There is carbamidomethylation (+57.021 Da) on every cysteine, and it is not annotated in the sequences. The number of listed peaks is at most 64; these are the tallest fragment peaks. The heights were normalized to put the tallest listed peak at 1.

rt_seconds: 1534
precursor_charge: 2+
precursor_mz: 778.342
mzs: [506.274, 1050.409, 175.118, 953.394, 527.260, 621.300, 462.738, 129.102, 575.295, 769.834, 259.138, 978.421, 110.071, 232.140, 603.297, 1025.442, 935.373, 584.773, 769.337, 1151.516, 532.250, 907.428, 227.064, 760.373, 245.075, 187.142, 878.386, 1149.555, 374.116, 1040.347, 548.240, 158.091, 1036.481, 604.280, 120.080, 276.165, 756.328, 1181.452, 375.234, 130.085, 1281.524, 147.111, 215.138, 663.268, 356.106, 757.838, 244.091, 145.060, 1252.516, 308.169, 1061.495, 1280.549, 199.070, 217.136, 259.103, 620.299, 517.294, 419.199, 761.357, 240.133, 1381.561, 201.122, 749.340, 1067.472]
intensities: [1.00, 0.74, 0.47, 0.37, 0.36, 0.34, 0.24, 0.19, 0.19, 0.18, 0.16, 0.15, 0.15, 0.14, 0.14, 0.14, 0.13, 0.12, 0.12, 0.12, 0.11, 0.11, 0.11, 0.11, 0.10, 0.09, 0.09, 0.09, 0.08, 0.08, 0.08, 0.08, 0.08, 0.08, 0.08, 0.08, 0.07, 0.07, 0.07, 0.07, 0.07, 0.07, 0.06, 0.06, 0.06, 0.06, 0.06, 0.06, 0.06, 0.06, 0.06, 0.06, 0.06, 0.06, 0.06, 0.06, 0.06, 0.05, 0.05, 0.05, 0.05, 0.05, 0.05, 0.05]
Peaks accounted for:
| m/z | ion |
|---|---|
| 120.080 | imm F |
| 145.060 | b2 |
| 158.091 | y1-NH3 |
| 175.118 | y1 |
| 201.122 | int VT |
| 227.064 | int ED-H2O |
| 244.091 | int NE |
| 245.075 | int ED |
| 259.103 | b3 |
| 259.138 | y2-NH3 |
| 276.165 | y2 |
| 356.106 | int EDE-H2O |
| 374.116 | int EDE |
| 375.234 | y3 |
| 462.738 | y7++ |
| 506.274 | y4 |
| 527.260 | y8++ |
| 584.773 | y9++ |
| 604.280 | y5-NH3 |
| 621.300 | y5 |
| 760.373 | y6-NH3 |
| 769.337 | precursor-H2O++ |
| 769.834 | precursor-NH3++ |
| 1036.481 | y8-NH3 |
| 1050.409 | b9 |
| 1151.516 | y9-NH3 |
| 1181.452 | b10 |
| 1280.549 | y10-NH3 |
| 1381.561 | b12 |
Assignment: SGNEDEFRN(+0.98)MVTR (0.99)
Modifications: deamidation on N9
Molecular formula: C62H98N20O25S
Explained intensity: 60%
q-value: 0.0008
Observed mass: 1554.669 Da
Stretches of unproven order: S1-G2, F7-R8

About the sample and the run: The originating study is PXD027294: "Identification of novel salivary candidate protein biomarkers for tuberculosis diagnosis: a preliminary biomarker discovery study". The sample originates from Homo sapiens. Conditions of this sample: material: saliva. Protein cleavage by trypsin. Recorded with HCD fragmentation (instrument: Q Exactive).